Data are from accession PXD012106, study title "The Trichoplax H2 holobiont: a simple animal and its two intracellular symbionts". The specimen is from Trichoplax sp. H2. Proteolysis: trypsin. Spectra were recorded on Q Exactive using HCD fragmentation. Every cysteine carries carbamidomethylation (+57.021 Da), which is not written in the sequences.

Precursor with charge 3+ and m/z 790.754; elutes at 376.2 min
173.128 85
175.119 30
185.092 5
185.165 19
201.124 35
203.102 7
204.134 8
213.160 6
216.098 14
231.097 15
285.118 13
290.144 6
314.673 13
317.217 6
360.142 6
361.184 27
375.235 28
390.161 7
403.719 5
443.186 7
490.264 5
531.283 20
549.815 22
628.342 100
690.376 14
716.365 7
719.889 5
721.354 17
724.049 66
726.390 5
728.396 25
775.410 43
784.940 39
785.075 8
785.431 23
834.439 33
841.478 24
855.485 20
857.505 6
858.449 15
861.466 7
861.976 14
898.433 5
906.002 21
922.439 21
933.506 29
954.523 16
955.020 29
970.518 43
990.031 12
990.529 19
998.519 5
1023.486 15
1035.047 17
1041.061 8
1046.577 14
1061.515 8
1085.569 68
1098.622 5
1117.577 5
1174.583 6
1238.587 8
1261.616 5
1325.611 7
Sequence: SITEEELLNKDIIRPEDVTR, probability 0.99
Molecular formula: C101H172N28O37 | Theoretical neutral mass: 2369.2438 Da | Intensity explained: 45% | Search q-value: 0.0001 | From protein: GMP phosphodiesterase delta subunit domain-containing protein (TRIADDRAFT_27980, B3S1X7) | Observed mass: 2369.240 Da
What each peak is: y1 175.119; y3 375.235; y4 490.264; y6 716.365; y9 1098.622; y9^2+ 549.815; y12^2+ 728.396; y13^2+ 784.940; y14^2+ 841.478; y15^2+ 906.002; y16^2+ 970.518; y17^2+ 1035.047; y18^2+ 1085.569; y18^3+ 724.049; b2 201.124; b17^2+ 998.519; y12-17^2+ 719.889; a2 173.128; precursor-17^3+ 785.075; internal TEE 360.142
Probably mixed in: KDLYSNIVLSGGTTM[Oxidation]FPGIADR (3+), giving y2 290.144; y3 361.184; y6 628.342; b6 721.354; y7 775.410; b7 834.439; y8 922.439; b8 933.506; y9 1023.486; y12 1238.587; y13 1325.611